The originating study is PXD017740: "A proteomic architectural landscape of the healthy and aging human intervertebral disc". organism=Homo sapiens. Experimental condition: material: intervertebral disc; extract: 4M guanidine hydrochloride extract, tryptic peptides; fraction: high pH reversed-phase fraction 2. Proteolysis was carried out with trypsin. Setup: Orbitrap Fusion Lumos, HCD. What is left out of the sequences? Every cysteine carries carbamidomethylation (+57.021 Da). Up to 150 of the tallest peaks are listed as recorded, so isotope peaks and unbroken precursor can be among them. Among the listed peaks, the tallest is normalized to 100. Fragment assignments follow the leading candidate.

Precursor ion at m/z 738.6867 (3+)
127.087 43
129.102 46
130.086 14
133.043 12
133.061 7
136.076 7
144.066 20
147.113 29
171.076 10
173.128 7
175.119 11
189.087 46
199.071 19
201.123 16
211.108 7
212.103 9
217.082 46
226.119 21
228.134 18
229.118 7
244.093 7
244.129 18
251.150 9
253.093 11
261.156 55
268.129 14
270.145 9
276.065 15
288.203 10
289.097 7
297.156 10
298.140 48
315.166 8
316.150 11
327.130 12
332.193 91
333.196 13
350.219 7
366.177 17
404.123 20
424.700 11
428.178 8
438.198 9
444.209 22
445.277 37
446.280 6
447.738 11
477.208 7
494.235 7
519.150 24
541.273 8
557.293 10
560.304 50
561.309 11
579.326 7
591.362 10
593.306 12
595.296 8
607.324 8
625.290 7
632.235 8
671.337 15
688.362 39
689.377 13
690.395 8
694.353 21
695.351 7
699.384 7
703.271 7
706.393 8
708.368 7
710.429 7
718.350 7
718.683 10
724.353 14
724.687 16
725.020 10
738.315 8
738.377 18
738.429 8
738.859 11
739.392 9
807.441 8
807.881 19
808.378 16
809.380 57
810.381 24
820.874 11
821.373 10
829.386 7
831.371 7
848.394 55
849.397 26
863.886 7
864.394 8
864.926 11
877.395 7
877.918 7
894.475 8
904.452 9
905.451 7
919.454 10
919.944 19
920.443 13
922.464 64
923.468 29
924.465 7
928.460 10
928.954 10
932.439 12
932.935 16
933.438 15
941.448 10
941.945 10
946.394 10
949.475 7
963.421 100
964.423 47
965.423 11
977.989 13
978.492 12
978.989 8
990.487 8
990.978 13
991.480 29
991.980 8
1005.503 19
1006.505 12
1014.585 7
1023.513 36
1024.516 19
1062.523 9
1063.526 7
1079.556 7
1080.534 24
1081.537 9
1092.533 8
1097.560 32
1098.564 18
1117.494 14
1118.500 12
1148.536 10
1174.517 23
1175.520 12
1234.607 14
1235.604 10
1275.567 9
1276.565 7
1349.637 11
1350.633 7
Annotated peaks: 129.102: y1-H2O; 130.086: y1-NH3; 133.043: imm C(cam); 147.113: y1; 173.128: internal TV-CO; 189.087: a2; 199.071: b2-H2O; 201.123: internal TV; 217.082: b2; 228.134: internal VQ; 229.118: internal DI; 244.093: internal QD; 244.129: y2-NH3; 251.150: internal IH; 253.093: internal HD; 261.156: y2; 276.065: internal DC; 289.097: internal CQ; 298.140: b3-H2O; 315.166: y3-NH3; 316.150: b3; 332.193: y3; 333.196: y3 isotope; 366.177: internal IHD; 404.123: internal DCQ; 424.700: y7(2+); 444.209: b4; 445.277: y4; 446.280: y4 isotope; 494.235: internal QIHD; 519.150: internal DCQD; 557.293: b5; 560.304: y5; 561.309: y5 isotope; 671.337: y6-NH3; 688.362: y6; 694.353: b6; 695.351: b6 isotope; 809.380: b7; 810.381: b7 isotope; 820.874: y14-NH3(2+); 821.373: y14-NH3(2+) isotope; 829.386: y14(2+); 831.371: y7-NH3; 848.394: y7; 849.397: y7 isotope; 904.452: b8-H2O; 905.451: b8-H2O isotope; 922.464: b8; 923.468: b8 isotope; 924.465: b8 2nd isotope; 932.935: b16-H2O(2+); 933.438: b16-H2O(2+) isotope; 941.448: y16-NH3(2+); 941.945: y16-NH3(2+) isotope; 946.394: y8-NH3; 963.421: y8; 964.423: y8 isotope; 965.423: y8 2nd isotope; 990.487: y17-H2O(2+); 990.978: y17-NH3(2+); 991.480: y17-NH3(2+) isotope; 991.980: y17-NH3(2+) 2nd isotope; 1005.503: b9-H2O; 1006.505: b9-H2O isotope; 1023.513: b9; 1024.516: b9 isotope; 1062.523: b10-H2O; 1063.526: b10-H2O isotope; 1080.534: b10; 1081.537: b10 isotope; 1117.494: y9-NH3; 1118.500: y9-NH3 isotope; 1174.517: y10-NH3; 1175.520: y10-NH3 isotope; 1234.607: b11-NH3; 1235.604: b11-NH3 isotope; 1275.567: y11-NH3; 1276.565: y11-NH3 isotope; 1349.637: b12-NH3; 1350.633: b12-NH3 isotope
Candidate: DTVQIHDITGK[Carbamyl]DCQDIANK, good
Chemical formula: C90H148N28O35S | Monoisotopic mass: 2213.0383 Da | Error: +0.0 ppm | Cleavages seen: 17 of 18 | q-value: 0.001 | Protein: Fibrinogen gamma chain (FGG, P02679) | Residues: 167-185 | Order not shown by the fragments: D1-T2